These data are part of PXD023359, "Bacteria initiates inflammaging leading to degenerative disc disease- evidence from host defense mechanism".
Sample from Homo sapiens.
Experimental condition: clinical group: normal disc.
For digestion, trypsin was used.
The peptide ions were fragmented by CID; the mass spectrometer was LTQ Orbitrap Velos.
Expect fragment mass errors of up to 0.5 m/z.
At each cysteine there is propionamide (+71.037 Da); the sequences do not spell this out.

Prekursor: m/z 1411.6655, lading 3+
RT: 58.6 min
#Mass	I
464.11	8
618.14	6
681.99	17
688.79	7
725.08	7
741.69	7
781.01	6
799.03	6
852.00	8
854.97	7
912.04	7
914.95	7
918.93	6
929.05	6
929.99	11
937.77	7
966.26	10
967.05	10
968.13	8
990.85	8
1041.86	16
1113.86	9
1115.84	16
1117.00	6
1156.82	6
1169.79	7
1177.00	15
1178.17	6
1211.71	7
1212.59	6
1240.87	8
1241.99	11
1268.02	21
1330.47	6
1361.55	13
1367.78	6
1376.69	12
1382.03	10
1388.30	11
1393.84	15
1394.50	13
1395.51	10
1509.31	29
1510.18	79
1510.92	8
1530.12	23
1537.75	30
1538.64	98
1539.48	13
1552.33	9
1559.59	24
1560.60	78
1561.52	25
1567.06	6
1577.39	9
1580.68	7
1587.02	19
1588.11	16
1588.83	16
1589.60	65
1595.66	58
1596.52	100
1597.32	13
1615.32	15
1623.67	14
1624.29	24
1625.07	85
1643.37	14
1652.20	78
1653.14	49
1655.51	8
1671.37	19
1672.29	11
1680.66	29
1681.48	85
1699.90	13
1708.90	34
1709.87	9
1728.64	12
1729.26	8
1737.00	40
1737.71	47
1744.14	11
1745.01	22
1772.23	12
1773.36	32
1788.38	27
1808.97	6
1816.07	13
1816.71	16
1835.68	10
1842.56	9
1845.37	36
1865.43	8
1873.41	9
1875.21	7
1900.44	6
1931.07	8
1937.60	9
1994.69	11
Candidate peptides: not identified